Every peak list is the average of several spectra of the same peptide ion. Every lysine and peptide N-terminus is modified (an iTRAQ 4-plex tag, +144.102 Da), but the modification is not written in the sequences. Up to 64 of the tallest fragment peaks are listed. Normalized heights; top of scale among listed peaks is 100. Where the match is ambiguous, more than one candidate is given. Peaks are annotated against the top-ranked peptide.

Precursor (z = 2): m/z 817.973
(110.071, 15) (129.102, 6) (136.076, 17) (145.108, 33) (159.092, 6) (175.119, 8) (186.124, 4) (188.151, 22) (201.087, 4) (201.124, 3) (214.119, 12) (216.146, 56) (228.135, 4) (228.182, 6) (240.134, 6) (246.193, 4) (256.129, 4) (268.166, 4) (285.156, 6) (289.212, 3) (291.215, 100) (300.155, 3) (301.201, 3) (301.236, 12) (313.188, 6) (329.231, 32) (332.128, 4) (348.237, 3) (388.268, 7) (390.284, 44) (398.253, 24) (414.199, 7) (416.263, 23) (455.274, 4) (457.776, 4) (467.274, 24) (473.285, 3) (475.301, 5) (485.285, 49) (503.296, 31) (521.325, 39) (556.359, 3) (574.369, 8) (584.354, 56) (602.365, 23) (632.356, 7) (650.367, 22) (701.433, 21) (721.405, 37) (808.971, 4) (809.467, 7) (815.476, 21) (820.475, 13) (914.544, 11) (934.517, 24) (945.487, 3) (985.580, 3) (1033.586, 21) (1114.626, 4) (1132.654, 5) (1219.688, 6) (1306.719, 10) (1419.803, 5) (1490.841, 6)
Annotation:
- 291.215: y1 +K
- 390.284: y2 +V
- 521.325: y3 +M
- 650.367: y4 +E
- 721.405: y5 +A
- 820.475: y6 +V
- 934.517: y7 +N
- 1033.586: y8 +V
- 1132.654: y9 +V
- 1219.688: y10 +S
- 1306.719: y11 +S
- 1419.803: y12 +I
- 216.146: b1 +A
- 329.231: b2 +I
- 416.263: b3 +S
- 503.296: b4 +S
- 602.365: b5 +V
- 701.433: b6 +V
- 815.476: b7 +N
- 914.544: b8 +V
- 985.580: b9 +A
- 1114.626: b10 +E
- 632.356: y4-H2O
- 398.253: b3-H2O
- 485.285: b4-H2O
- 584.354: b5-H2O
- 188.151: a1
- 301.236: a2
- 388.268: a3
- 475.301: a4
- 574.369: a5
- 808.971: parent-H2O++
- 809.467: parent-NH3++
- 186.124: int VN-CO
- 201.087: int AE
- 201.124: int IS
- 214.119: int VN
- 285.156: int NVA
- 300.155: int VAE
- 313.188: int VVN
- 332.128: int AEM
- 414.199: int NVAE
- 145.108: tag ion
Proposed peptide: AISSVVNVAEMVK (confidence 99%)
Modifications: only the fixed ones; Theoretical neutral mass: 1633.9317 Da; Bond coverage: 12 of 12; Taxon: Plasmodium falciparum

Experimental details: Sample organism: Plasmodium falciparum. Fragmentation type: HCD.